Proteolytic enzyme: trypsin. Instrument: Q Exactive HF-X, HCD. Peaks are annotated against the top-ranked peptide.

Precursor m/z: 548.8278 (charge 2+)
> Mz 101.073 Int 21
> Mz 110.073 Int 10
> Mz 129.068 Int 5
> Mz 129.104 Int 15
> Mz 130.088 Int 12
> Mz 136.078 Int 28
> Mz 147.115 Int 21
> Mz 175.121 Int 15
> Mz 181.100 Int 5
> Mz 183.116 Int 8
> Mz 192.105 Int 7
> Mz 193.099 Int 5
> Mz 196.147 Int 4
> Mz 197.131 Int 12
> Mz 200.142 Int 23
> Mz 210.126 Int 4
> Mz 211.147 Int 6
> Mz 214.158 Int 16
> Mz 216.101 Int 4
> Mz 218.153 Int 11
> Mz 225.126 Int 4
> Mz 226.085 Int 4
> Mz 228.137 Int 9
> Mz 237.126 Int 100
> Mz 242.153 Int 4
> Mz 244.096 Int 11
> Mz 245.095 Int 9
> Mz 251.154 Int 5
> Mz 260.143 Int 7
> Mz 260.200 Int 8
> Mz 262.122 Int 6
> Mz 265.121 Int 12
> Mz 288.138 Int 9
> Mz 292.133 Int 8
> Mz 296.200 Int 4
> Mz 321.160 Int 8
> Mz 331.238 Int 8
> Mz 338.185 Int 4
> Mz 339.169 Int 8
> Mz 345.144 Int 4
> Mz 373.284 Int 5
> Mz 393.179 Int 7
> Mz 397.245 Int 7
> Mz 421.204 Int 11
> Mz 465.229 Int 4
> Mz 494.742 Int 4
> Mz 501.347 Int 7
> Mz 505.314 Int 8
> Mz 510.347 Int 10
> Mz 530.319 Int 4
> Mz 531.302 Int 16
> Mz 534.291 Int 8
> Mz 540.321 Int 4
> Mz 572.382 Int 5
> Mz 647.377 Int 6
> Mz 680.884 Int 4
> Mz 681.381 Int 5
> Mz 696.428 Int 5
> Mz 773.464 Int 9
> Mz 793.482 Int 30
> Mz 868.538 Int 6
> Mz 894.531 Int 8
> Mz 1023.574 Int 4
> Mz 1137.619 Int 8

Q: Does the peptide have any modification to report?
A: Nope.

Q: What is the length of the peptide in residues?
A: Peptide length = 10 residues.

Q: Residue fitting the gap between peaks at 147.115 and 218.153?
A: The spacing comes out at 71.038. That corresponds to alanine (A), residue mass 71.037.

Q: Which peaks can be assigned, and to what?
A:
147.12 → y1 +K
218.15 → y2 +A
331.24 → y3 +L
501.35 → y5 +GL
265.12 → b2 +TY
129.10 → y1-H2O
130.09 → y1-NH3
200.14 → y2-H2O
237.13 → a2
540.32 → prec-NH3²⁺
136.08 → imm. Y

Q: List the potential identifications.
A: TYAFIGLLAK - 90%

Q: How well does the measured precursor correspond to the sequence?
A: theoretical_mz=548.8237; error=+7.5 ppm.

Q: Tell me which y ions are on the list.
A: y1, y2, y3 and y5.